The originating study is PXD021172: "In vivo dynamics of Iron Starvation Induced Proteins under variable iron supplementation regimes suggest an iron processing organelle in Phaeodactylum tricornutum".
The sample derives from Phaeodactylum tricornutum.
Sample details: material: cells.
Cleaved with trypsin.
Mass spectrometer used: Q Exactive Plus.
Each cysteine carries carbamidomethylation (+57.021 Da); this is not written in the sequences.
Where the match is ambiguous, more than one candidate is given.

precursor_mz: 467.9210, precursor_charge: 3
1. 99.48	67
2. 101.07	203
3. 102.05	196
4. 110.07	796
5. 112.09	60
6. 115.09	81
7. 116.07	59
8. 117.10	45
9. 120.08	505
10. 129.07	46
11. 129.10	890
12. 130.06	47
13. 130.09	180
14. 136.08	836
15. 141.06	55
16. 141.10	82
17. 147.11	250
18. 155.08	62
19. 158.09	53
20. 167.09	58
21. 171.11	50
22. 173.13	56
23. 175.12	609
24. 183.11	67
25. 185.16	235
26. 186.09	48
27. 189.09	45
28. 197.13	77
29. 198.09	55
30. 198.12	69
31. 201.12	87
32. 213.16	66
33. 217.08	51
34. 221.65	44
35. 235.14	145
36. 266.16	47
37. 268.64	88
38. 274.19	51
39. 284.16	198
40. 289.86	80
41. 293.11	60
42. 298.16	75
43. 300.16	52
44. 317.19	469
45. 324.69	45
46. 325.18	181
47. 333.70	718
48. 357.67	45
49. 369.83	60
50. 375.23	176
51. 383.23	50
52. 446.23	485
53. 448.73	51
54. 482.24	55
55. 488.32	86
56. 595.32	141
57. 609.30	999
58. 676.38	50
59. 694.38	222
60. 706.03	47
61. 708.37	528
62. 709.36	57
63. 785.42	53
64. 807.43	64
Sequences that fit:
  HKSELVVYEAAR (near certain, 98%)
Mods: none
Monoisotopic mass: 1400.7412 Da
Cleavages seen: 8 of 11
Protein match: Gamma-coat protein (PTTT1_LOCUS44945, A0A8J9T4H5)
Position in protein: 288-299
Taxon: Phaeodactylum tricornutum
Order not fixed by the main ion series: H1-K2, S3-E4
Annotation:
y5: 609.30
immonium Y: 136.08
immonium H: 110.07
y1: 175.12
y6: 708.37
y4: 446.23
y3: 317.19
LV-CO internal: 185.16
b6: 694.38
immonium E: 102.05
b5: 595.32
b5++: 298.16
LV internal: 213.16
y7: 807.43
immonium R-NH3: 112.09
b4: 482.24
y1-NH3: 158.09
y3-NH3: 300.16
SE internal: 217.08
b6-H2O: 676.38
b2: 266.16
SE-CO internal: 189.09